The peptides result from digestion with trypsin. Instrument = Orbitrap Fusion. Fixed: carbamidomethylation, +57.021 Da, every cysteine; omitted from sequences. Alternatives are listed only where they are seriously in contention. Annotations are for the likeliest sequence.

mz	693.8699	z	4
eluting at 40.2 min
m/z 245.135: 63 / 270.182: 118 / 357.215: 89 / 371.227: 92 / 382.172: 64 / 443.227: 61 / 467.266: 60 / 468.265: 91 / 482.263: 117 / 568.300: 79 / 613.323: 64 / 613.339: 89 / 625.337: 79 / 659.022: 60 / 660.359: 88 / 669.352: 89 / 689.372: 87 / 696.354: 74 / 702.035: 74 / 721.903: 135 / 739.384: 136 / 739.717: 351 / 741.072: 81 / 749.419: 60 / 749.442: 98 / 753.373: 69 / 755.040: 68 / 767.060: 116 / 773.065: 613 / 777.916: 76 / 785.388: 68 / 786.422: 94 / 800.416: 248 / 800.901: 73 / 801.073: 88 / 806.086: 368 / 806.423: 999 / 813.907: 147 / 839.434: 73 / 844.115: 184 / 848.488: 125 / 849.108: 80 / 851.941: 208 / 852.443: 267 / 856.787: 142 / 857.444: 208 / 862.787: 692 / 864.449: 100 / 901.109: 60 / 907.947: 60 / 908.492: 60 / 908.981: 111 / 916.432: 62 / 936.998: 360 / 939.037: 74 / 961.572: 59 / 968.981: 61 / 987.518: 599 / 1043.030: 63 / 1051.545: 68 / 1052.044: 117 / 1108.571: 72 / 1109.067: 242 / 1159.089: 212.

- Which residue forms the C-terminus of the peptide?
  Lysine (K)

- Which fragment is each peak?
  - y6, 749.419
- y7, 848.488
- y8, 961.572
- y12 2+, 721.903
- y13 2+, 786.422
- y14 2+, 851.941
- y14 3+, 568.300
- y15 2+, 908.492
- y16 2+, 936.998
- y17 2+, 987.518
- y18 2+, 1051.545
- y19 2+, 1108.571
- y19 3+, 739.384
- y20 2+, 1159.089
- y20 3+, 773.065
- y21 3+, 806.086
- y23 3+, 862.787
- b4, 357.215
- b22 3+, 800.416
- y13-NH3 2+, 777.916
- y18-NH3 2+, 1043.030
- p-H2O 4+, 689.372
- int(VGI), 270.182
- int(GIVT), 371.227
- int(VTNQ), 443.227
- y19 3+ M+1, 739.717
- y21 3+ M+1, 806.423
- y14 2+ M+1, 852.443
- y18 2+ M+1, 1052.044

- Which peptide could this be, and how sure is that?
  SVGIVTNQTGIMEDKTHLVDFLVQK
Chance of being right: 99%
Runners-up: none close

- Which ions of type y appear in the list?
  y6, y7, y8, y12, y13, y14, y15, y16, y17, y18, y19, y20, y21 and y23.

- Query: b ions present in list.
  b4 and b22.

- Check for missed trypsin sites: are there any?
  Uncut after K15; total 1.

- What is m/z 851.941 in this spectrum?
  mz=851.941; ion=y14 2+; description=the last 14 residues (MEDKTHLVDFLVQK), charge 2+